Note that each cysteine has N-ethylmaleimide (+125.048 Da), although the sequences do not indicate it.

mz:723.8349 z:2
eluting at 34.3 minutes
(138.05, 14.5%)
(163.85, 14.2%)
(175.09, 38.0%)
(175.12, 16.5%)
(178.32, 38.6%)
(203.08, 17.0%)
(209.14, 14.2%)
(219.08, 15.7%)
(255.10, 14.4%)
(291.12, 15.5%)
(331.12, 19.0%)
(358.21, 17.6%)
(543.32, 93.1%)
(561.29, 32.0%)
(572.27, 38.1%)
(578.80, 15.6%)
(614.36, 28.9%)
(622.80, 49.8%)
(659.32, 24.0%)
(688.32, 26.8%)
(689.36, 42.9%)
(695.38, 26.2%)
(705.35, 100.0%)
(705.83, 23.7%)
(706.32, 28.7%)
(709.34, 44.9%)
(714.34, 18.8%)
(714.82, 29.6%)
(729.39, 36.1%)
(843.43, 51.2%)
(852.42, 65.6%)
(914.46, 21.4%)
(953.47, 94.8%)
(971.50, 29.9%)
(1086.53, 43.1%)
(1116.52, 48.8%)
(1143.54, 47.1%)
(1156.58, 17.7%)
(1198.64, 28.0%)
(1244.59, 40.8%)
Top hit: AMTGDGANDAPALSR
Est. probability: 99%
Alternatives: none in contention
Mods: none
Molecular formula: C57H95N19O23S
Precursor error: -1.1 ppm
Share of listed intensity explained: 53%
Bond coverage: 11 of 14
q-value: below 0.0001
Termini: one end was not made by the enzyme
Order taken from the database: P11-S14
Peaks accounted for:
175.09,a2
175.12,y1
203.08,b2
331.12,int TGDG
358.21,y3-NH3
543.32,y5
572.27,y12(2+)
614.36,y6
622.80,y13(2+)
688.32,y14(2+)
714.82,precursor-H2O(2+)
729.39,y7
843.43,y8
914.46,y9
953.47,y10-H2O
971.50,y10
1086.53,y11
1143.54,y12
1244.59,y13

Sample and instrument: Species in the dataset: Yarrowia lipolytica and Rhodotorula toruloides. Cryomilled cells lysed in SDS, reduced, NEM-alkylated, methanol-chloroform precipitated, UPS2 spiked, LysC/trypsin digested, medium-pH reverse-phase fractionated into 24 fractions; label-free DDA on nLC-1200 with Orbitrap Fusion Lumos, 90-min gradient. Protein digestion was performed with trypsin. MS/MS fragmentation: HCD.